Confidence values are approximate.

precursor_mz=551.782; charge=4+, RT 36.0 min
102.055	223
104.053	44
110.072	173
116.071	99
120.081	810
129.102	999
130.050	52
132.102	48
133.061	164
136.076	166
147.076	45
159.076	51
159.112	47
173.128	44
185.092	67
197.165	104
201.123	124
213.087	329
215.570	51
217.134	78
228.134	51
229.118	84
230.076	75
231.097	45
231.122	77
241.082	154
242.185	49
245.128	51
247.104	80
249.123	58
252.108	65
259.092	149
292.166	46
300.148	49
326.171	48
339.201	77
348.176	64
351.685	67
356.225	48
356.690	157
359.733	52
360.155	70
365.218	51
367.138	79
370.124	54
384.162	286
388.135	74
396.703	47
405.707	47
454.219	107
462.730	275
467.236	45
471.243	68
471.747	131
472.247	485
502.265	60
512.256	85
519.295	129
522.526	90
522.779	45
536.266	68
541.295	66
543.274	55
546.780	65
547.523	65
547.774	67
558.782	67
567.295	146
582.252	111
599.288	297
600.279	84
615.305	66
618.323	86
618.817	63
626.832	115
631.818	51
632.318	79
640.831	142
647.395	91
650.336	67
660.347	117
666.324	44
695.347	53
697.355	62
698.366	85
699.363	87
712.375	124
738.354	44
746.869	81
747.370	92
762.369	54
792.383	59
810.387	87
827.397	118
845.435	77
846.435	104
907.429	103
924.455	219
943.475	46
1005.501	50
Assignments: 133.061 = y1 +N, 247.104 = y2 +N, 384.162 = y3 +H, 512.256 = y4 +K, 599.288 = y5 +S, 300.148 = y5²⁺, 712.375 = y6 +L, 356.690 = y6²⁺, 827.397 = y7 +D, 924.455 = y8 +P, 462.730 = y8²⁺, 536.266 = y9²⁺ +F, 242.185 = b2 +KL, 356.225 = b3 +N, 519.295 = b4 +Y, 647.395 = b5 +K, 567.295 = b9²⁺, 640.831 = b10²⁺ +F, 746.869 = b12²⁺ +PD, 230.076 = y2-NH3, 367.138 = y3-NH3, 695.347 = y6-NH3, 348.176 = y6-NH3²⁺, 907.429 = y8-NH3, 454.219 = y8-NH3²⁺, 339.201 = b3-NH3, 502.265 = b4-NH3, 365.218 = b6-NH3²⁺, 558.782 = b9-NH3²⁺, 631.818 = b10-H2O²⁺, 632.318 = b10-NH3²⁺, 738.354 = b12-NH3²⁺, 547.523 = p-NH3⁴⁺, 173.128 = internal LS-CO, 185.092 = internal PD-CO, 201.123 = internal LS, 213.087 = internal PD, 217.134 = internal FP-CO, 228.134 = internal LN, 229.118 = internal VE, 231.097 = internal EE-CO, 241.082 = internal EE-H2O, 245.128 = internal FP, 252.108 = internal HN, 259.092 = internal EE, 292.166 = internal YK, 326.171 = internal PDL, 360.155 = internal FPD, 370.124 = internal EEE-H2O, 388.135 = internal EEE, 467.236 = internal SKHN, 541.295 = internal PDLSK, 102.055 = imm. E, 110.072 = imm. H, 120.081 = imm. F, 136.076 = imm. Y, 547.774 = p-NH3⁴⁺ M+1, 747.370 = b12²⁺ M+1
Best match: KLNYKVEEEFPDLSKHNN - high, 99%
Modified residues: none | Chemical formula: C98H150N26O32 | Share of listed intensity explained: 61% | Bond coverage: 13 of 17 | From protein: creatine kinase (C7ASM1) | Residues whose order the peaks leave open: K1-L2, V6-E9

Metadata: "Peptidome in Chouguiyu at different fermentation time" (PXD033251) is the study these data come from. The biological source of the sample is Siniperca chuatsi. Conditions of this sample: material: fermented fish (Chouguiyu); treatment: spontaneous fermentation; time: 8 days fermentation; extract: peptide extract (0.01 M HCl, ethanol deproteinised). The peptides went into the measurement without being digested by a protease. Run on Q Exactive HF, fragmented with HCD.